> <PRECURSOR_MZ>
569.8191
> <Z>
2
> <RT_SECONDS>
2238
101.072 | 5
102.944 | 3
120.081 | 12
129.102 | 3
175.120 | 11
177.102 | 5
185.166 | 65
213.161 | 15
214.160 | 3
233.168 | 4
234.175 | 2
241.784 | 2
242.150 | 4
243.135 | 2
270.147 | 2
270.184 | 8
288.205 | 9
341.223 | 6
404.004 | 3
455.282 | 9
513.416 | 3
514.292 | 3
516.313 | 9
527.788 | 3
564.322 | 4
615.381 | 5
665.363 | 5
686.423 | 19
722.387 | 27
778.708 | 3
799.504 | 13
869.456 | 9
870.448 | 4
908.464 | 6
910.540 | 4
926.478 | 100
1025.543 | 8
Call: LVGFGTFEIR [0.99]
Elemental formula: C54H83N13O14; Theoretical neutral mass: 1137.6182 Da; Precursor error: +4.7 ppm; Intensity explained: 71%; Bonds covered: 8 of 9; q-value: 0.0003; Order taken from the database: F4-G5
Fragment annotation: 120.081 [Imm-F], 175.120 [y(1)], 185.166 [a(2)], 213.161 [b(2)], 243.135 [int EI], 270.184 [b(3)], 288.205 [y(2)], 564.322 [y(4)], 665.363 [y(5)], 722.387 [b(7)], 869.456 [y(7)], 908.464 [y(8)-18], 926.478 [y(8)], 1025.543 [y(9)]

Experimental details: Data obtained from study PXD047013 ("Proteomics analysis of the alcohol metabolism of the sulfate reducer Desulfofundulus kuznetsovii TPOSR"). Source organism: Desulfofundulus sp. TPOSR. Recorded for this sample: strain: TPOSR (DSM 110707); genome: GCF_011393055.1; material: cells; treatment: lactate (20 mM) as electron donor; time: mid-exponential phase. The protease used was trypsin. Mass spectrometer Orbitrap Exploris 480, fragmentation HCD.